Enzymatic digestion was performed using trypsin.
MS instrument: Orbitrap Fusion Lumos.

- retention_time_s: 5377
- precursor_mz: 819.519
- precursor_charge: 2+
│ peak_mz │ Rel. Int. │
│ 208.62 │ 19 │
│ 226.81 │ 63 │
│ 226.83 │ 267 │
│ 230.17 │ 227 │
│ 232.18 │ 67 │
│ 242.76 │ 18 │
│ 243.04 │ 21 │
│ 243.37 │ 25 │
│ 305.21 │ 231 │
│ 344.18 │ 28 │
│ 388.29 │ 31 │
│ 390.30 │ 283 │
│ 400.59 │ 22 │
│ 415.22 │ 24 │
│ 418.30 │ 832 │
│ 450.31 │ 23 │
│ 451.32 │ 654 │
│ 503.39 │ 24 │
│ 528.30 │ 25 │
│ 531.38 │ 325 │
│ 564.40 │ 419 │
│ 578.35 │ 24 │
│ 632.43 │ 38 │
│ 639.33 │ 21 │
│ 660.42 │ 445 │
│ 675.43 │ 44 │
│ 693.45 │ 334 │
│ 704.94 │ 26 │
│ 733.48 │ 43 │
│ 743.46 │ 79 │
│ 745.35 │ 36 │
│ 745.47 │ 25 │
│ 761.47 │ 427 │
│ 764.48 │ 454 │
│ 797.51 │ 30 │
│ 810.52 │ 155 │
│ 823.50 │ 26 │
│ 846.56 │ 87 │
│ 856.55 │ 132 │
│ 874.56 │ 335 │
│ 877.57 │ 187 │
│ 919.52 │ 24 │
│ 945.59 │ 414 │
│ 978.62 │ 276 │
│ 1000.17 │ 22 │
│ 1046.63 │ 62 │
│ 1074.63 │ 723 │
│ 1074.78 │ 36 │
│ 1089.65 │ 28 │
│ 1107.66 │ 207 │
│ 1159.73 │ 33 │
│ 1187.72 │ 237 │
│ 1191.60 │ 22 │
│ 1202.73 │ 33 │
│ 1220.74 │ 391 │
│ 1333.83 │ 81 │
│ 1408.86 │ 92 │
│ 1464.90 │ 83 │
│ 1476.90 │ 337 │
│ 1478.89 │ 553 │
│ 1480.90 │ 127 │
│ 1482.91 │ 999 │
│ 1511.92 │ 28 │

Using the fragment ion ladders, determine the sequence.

The precursor has m/z 819.519 and charge 2+, which gives a neutral mass of 1637.023 Da.

Reading the y ions from the C-terminus, with water plus a proton (19.018) as the start:
y1 451.32: +432.30 = K(+304.21)
y2 564.40: +113.08 = L/I
y3 693.45: +129.05 = E
y4 764.48: +71.03 = A
y5 877.57: +113.09 = L/I
y6 978.62: +101.05 = T
y7 1107.66: +129.04 = E
y8 1220.74: +113.08 = L/I
What is left from the last y ion to MH+: 417.29 = L/I with the terminal +304.21

Reading the b ions from the N-terminus, with a proton (1.007) as the start:
b1 418.30: +417.29 = L/I with the terminal +304.21
b2 531.38: +113.08 = L/I
b3 660.42: +129.04 = E
b4 761.47: +101.05 = T
b5 874.56: +113.09 = L/I
b6 945.59: +71.03 = A
b7 1074.63: +129.04 = E
b8 1187.72: +113.09 = L/I
Remaining mass between the last b ion and MH+ - H2O: 432.30 = K(+304.21)

The spectrum matches (+304.21)-ILETLAEIK(+304.21), whose calculated mass is 1637.026 Da. Note that the steps do not separate L from I.

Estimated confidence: 99%
Marked peaks: 305.21 is tag ion, 344.18 is int LET, 390.30 is a(1), 415.22 is int ETLA, 418.30 is b(1), 451.32 is y(1), 503.39 is a(2), 531.38 is b(2), 564.40 is y(2), 632.43 is a(3), 660.42 is b(3), 675.43 is y(3)-H2O, 693.45 is y(3), 733.48 is a(4), 743.46 is b(4)-H2O, 761.47 is b(4), 764.48 is y(4), 810.52 is precursor-H2O^2+, 846.56 is a(5), 856.55 is b(5)-H2O, 874.56 is b(5), 877.57 is y(5), 945.59 is b(6), 978.62 is y(6), 1046.63 is a(7), 1074.63 is b(7), 1089.65 is y(7)-H2O, 1107.66 is y(7), 1159.73 is a(8), 1187.72 is b(8), 1202.73 is y(8)-H2O, 1220.74 is y(8)